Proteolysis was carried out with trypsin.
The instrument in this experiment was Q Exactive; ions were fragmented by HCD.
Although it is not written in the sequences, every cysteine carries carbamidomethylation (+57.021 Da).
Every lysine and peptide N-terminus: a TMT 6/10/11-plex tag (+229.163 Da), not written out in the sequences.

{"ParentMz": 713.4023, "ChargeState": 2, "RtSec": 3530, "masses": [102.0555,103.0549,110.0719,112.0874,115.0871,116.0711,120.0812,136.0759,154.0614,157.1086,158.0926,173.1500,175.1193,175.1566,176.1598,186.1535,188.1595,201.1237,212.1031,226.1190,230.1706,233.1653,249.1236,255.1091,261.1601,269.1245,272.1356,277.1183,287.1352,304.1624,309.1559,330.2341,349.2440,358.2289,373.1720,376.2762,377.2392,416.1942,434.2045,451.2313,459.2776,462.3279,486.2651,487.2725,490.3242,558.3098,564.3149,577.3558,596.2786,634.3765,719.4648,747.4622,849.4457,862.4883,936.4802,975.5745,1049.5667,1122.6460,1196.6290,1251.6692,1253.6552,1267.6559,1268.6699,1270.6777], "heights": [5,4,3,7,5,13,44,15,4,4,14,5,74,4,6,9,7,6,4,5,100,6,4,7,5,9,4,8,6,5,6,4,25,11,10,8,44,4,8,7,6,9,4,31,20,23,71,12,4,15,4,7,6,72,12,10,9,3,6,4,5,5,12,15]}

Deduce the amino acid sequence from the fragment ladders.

With a charge of 2+, the precursor at m/z 713.4023 amounts to 1424.790 Da as a neutral molecule.

y ions read from the C-terminal end; the starting point is water plus a proton (19.018):
y1 175.1193: +156.1015 = R
y2 304.1624: +129.0431 = E
y3 451.2313: +147.0689 = F
y4 564.3149: +113.0836 = L/I
y(n) 849.4457: +285.1308 = a mass that would fit E + R, or V + W
y(n) 936.4802: +87.0345 = S
y(n) 1049.5667: +113.0865 = L/I
MH+ minus the last y ion: 376.23 = F with the terminal +229.16

b series, N-terminal end first, starting from the mass of a proton (1.007):
b1 377.2392: +376.2319 = F with the terminal +229.16
b2 490.3242: +113.0850 = L/I
b3 577.3558: +87.0316 = S
b4 634.3765: +57.0207 = G
b5 747.4622: +113.0857 = L/I
b6 862.4883: +115.0261 = D
b7 975.5745: +113.0862 = L/I
b8 1122.6460: +147.0715 = F
How far from the last b ion to MH+ minus water? 285.14 = a mass that would fit E + R, or V + W

Match = FISGLDIFER, mass (calc.) = 1424.787 Da. The steps do not tell L from I, so the letters chosen there are not shown by the ladders.

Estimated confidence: 99%
Labelled peaks:
y1	175.1193
y2	304.1624
y3	451.2313
y4	564.3149
y7	849.4457
y8	936.4802
y9	1049.5667
b1	377.2392
b2	490.3242
b3	577.3558
b4	634.3765
b5	747.4622
b6	862.4883
b7	975.5745
b8	1122.6460
y1-H2O	157.1086
y1-NH3	158.0926
y2-NH3	287.1352
y3-NH3	434.2045
a1	349.2440
a2	462.3279
a5	719.4648
int(IS)	201.1237
int(IF-CO)	233.1653
int(FE-CO)	249.1236
int(IF)	261.1601
int(FE)	277.1183
int(SGLD)	373.1720
immonium E	102.0555
immonium R-NH3	112.0874
immonium F	120.0812
intact tag	230.1706